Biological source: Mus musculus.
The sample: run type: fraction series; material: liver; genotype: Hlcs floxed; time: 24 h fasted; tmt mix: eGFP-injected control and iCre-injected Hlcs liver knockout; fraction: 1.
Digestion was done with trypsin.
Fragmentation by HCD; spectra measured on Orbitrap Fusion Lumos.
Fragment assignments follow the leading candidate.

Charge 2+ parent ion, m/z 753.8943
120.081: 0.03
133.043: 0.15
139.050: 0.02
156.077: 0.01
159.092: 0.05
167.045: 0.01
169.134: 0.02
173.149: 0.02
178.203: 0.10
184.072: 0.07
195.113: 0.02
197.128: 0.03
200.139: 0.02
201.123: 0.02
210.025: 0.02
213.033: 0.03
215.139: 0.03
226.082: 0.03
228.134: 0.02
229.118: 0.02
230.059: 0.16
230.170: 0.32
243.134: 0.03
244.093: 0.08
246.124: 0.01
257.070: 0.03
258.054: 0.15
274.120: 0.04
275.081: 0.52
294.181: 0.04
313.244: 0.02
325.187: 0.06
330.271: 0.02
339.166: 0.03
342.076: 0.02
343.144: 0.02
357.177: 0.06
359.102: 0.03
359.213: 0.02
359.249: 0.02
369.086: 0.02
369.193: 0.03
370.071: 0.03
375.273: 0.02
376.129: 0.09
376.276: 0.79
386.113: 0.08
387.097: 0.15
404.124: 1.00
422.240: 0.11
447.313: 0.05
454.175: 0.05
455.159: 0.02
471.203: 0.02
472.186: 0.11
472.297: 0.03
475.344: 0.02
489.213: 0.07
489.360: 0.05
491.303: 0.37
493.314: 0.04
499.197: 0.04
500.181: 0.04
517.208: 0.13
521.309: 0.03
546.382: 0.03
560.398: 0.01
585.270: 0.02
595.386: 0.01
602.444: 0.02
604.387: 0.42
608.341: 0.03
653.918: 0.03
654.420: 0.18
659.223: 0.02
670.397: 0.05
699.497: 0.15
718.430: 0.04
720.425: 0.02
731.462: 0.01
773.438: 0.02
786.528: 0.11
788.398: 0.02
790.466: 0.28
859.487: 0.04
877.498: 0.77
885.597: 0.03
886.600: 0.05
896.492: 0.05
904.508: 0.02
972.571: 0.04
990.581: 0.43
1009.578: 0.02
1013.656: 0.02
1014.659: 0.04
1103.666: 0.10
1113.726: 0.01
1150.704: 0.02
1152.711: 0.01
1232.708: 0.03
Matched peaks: a1 = 133.04 | imm. W = 159.09 | IS internal = 201.12 | EI-CO internal = 215.14 | NE-H2O internal = 226.08 | LD internal = 229.12 | cleaved tag = 230.17 | EI internal = 243.13 | NE internal = 244.09 | SW-CO internal = 246.12 | b2-H2O = 257.07 | b2-NH3 = 258.05 | SW internal = 274.12 | b2 = 275.08 | NEI-H2O internal = 339.17 | NEI internal = 357.18 | y1-NH3 = 359.25 | a3 = 376.13 | y1 = 376.28 | b3-H2O = 386.11 | b3-NH3 = 387.10 | b3 = 404.12 | a4 = 489.21 | y2 = 491.30 | b4-H2O = 499.20 | b4-NH3 = 500.18 | b4 = 517.21 | y3 = 604.39 | y8-NH3++ = 608.34 | y4-NH3 = 773.44 | y4 = 790.47 | y5-H2O = 859.49 | y5 = 877.50 | y6-H2O = 972.57 | y6 = 990.58 | y7 = 1103.67 | y8 = 1232.71
Top hit: C[+57.0215]NEIISWLDK[+229.1629]
Match confidence: 0.99
PTMs: carbamidomethylation on C1 and a TMT 6/10/11-plex tag on K10 | Monoisotopic mass: 1505.7751 Da | Precursor error: -0.7 ppm | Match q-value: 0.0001 | Protein: Heat shock cognate 71 kDa protein (Hspa8, P63017) | Neutral mass: 1505.774 Da | Stretches of unproven order: C1-N2